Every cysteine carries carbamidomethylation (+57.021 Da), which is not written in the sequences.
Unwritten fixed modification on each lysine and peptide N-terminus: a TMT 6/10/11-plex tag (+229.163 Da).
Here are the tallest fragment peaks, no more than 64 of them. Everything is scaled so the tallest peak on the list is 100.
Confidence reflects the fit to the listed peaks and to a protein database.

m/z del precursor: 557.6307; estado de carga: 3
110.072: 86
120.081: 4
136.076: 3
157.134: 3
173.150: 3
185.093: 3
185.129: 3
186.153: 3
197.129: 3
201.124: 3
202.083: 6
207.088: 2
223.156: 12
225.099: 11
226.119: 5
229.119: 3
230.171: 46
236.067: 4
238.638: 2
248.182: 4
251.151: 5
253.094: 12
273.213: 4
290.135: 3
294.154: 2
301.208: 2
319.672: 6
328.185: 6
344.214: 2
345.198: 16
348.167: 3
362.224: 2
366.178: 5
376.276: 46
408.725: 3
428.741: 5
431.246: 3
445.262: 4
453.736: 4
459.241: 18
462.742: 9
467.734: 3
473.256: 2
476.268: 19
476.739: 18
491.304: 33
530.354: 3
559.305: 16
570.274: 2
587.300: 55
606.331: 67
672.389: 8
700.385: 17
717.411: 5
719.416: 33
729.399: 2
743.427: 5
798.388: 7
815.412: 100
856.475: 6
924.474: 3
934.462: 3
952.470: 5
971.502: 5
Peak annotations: {"376.276": "y1 +K", "491.304": "y2 +D", "606.331": "y3 +N[Deamidated]", "719.416": "y4 +L", "856.475": "y5 +H", "428.741": "y5(2+)", "201.124": "int LN[Deamidated]-CO", "207.088": "int HS-H2O", "223.156": "int HL-CO", "225.099": "int HS", "229.119": "int LN[Deamidated]", "251.151": "int HL", "253.094": "int DH", "366.178": "int HLN[Deamidated]", "110.072": "Imm-H", "120.081": "Imm-F", "230.171": "cleaved tag"}
Likeliest peptide: FVDHSHLN[Deamidated]DK
Confidence: fairly high
Other possibilities: none in contention
Modifications: deamidation on N8; Formula: C69[13C]8H117N17[15N]2O22; Share of listed intensity explained: 48%; Organism: Mus musculus

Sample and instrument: Sampled organism(s): Mus musculus. The sample: strain: C57BL/6J; material: pancreatic islets.